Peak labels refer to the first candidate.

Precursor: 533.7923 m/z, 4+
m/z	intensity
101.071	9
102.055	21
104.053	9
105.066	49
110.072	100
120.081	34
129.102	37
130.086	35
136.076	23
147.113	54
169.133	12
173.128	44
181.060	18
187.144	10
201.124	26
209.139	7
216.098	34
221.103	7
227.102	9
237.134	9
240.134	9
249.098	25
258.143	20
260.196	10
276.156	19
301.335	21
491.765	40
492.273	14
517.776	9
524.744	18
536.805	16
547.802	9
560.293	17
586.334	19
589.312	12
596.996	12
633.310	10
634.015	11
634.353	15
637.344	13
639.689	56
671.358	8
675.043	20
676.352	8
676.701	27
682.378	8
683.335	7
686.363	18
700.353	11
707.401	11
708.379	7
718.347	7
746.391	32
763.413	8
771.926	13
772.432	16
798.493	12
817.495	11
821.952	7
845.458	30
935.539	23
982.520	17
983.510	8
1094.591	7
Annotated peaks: 110.072 (immonium H); 639.689 (y16^3); 147.113 (y1); 173.128 (int(VT-CO)); 491.765 (y8^2); 129.102 (y1-H2O); 130.086 (y1-NH3); 216.098 (b2); 746.391 (y6); 845.458 (y7); 201.124 (int(VT)); 102.055 (immonium E); 258.143 (y2-H2O); 276.156 (y2); 686.363 (b6); 560.293 (y9^2); 982.520 (y8); 596.996 (y15^3); 633.310 (y5); 101.071 (immonium Q); 237.134 (int(HV)); 682.378 (y17^3); 209.139 (int(HV-CO))
Candidate sequences: {"SQQSRVTLLHHVLEEVEK": "firm"}
Monoisotopic mass: 2131.1386 Da; Error: +0.7 ppm; Share of listed intensity explained: 53%; Backbone bonds with an ion: 11 of 17; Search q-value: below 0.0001; From protein: Inverted formin-2 (Inf2, Q0GNC1); Position in protein: 826-843; Precursor neutral mass: 2131.140 Da

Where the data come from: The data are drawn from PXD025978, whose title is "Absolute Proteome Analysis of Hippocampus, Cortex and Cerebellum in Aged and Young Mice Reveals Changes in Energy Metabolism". The sample was taken from Mus musculus. Sample conditions: strain: C57BL/10J; extract: SDS lysate, MED FASP LysC and trypsin digest. Proteins were proteolysed with trypsin. Data were collected with HCD fragmentation on Q Exactive HF.